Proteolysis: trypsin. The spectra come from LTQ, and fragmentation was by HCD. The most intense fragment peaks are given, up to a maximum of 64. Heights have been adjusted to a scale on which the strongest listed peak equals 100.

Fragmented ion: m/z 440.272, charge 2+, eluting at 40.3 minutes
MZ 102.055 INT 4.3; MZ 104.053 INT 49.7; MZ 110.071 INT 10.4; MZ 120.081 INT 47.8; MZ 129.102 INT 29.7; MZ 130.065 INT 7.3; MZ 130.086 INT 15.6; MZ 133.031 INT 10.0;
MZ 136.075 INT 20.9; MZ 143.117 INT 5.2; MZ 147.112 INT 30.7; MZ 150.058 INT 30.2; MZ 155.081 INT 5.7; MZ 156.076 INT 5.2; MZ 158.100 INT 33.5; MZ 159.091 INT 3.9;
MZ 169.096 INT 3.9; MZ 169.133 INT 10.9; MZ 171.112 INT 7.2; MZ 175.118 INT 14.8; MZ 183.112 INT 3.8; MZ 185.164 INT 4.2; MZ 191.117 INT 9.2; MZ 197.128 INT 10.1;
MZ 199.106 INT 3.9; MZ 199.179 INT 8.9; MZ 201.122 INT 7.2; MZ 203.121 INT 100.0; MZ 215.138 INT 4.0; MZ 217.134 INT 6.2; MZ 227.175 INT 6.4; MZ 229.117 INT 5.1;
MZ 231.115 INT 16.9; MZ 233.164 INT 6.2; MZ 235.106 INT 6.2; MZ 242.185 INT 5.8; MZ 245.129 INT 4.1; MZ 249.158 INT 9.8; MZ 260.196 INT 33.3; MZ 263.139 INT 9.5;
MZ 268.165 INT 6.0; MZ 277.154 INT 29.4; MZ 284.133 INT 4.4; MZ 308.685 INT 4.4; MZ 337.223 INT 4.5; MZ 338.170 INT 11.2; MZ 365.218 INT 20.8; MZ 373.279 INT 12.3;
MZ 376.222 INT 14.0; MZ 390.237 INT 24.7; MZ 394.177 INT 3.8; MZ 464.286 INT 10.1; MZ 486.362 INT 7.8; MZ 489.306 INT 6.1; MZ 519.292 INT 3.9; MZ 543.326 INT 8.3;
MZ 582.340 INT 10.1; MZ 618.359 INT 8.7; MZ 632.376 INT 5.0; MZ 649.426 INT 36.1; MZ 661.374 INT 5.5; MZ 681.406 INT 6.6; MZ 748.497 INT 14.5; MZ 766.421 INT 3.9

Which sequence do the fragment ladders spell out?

Converting the precursor at m/z 440.272 (2+) to neutral mass gives 878.529 Da.

y series (read from the C-terminus; start 19.018, water plus a proton):
y1 147.112: +128.094 = K
y2 260.196: +113.084 = L/I
y3 373.279: +113.083 = L/I
y4 486.362: +113.083 = L/I
y5 649.426: +163.064 = Y
y6 748.497: +99.071 = V
Delta mass, final y ion to intact peptide (MH+): 131.04 = M

Take a proton (1.007) as the start and read the b series from the N-terminus:
b2 231.115: +230.108 = possibly E + T, or M + V
b3 394.177: +163.062 = Y

MVYLIIK is the matched peptide, and its calculated mass is 878.530 Da. The mass differences alone cannot distinguish L from I.

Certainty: very strong
Fragment annotation: {"104.05": "immonium M", "129.10": "y1-H2O", "130.09": "y1-NH3", "136.08": "immonium Y", "147.11": "y1", "203.12": "a2", "231.12": "b2", "242.19": "y2-H2O", "260.20": "y2", "373.28": "y3", "376.22": "int(VYL)", "390.24": "int(YLI)", "394.18": "b3", "486.36": "y4", "489.31": "int(VYLI)", "649.43": "y5", "748.50": "y6"}